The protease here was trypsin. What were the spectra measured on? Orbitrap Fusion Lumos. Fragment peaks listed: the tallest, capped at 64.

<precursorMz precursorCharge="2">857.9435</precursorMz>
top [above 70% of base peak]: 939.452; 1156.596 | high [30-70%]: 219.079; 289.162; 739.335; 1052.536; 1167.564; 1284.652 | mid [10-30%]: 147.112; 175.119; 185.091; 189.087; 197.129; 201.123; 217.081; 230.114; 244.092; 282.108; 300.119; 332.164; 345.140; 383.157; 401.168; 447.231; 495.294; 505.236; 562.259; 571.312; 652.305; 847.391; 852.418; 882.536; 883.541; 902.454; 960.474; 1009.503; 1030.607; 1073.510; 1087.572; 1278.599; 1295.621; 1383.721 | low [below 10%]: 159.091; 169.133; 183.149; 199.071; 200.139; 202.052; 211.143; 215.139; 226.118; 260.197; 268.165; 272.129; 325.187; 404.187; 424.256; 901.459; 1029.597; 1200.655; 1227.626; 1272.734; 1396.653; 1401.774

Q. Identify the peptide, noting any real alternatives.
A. AM[Oxidation]LVGAPVIGLN[Deamidated]DSGGAR (prob. 95%)

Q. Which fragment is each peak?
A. y1 (175.12) | y5 (447.23) | y6 (562.26) | y9 (847.39) | y10 (960.47) | y12 (1156.60) | y13 (1227.63) | y14 (1284.65) | y15 (1383.72) | b2 (219.08) | b3 (332.16) | b3-CH4SO (268.17) | b5-CH4SO (424.26) | b6-CH4SO (495.29) | internal-GAP (226.12) | internal-VGAP (325.19) | internal-GLN[Deamidated]D (401.17)

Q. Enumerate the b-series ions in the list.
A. b2 and b3.